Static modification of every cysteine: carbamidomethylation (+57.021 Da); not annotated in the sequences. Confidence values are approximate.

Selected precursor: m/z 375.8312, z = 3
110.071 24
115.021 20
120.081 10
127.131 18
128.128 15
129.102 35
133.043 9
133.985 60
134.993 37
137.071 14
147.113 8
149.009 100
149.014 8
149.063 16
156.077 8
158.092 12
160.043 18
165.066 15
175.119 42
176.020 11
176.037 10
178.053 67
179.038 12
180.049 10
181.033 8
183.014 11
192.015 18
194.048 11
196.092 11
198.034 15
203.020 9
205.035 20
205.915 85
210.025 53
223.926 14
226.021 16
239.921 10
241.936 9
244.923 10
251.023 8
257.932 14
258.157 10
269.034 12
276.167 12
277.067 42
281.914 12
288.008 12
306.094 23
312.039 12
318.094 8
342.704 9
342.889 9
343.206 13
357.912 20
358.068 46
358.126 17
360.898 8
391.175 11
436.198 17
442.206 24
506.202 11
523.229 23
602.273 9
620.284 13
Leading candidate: RSM(ox)DPSCTR 0.90
Formula: C41H72N16O17S2; Calculated mass: 1124.4703 Da; Explained intensity: 16%; Bonds covered: 6 of 8; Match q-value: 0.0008; Protein: Myeloid-associated differentiation marker (Myadm, O35682); Location: 267-275; Species: Mus musculus; Order not shown by the fragments: R1-M3
Annotated peaks:
ion	m/z
imm C(cam)	133.043
y1-NH3+	158.092
y1+	175.119
b3++	196.092
y2-H2O+	258.157
y2+	276.167
b3+	391.175
y3+	436.198
b4-CH4SO+	442.206
b4+	506.202
y4+	523.229
y5-H2O+	602.273
y5+	620.284

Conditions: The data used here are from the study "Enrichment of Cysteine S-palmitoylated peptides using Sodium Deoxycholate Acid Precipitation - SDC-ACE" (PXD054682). Species in the dataset: Acyrthosiphon pisum and Mus musculus. Carbonate membrane enrichment, NEM blocking of free cysteines, Lys-C/trypsin digestion, TMTpro labelling, SDC acid precipitation, DTT de-palmitoylation and iodoacetamide alkylation, high-pH RP fractionation into 20 fractions; nanoLC C18, Orbitrap Exploris 480, HCD. Sample details: material: tissue membrane protein fraction (pooled TMT mix of six tissues); tmt channels: kidney, heart, brain, liver, brown adipose tissue, white adipose tissue (2 replicates each), tissue mixture; extract: SDC-ACE enriched de-palmitoylated peptides; method: TMTpro labelling, high pH RP fractionation, Orbitrap Exploris 480, HCD; fraction: high pH fraction 03. Enzyme: trypsin. Fragmentation | HCD.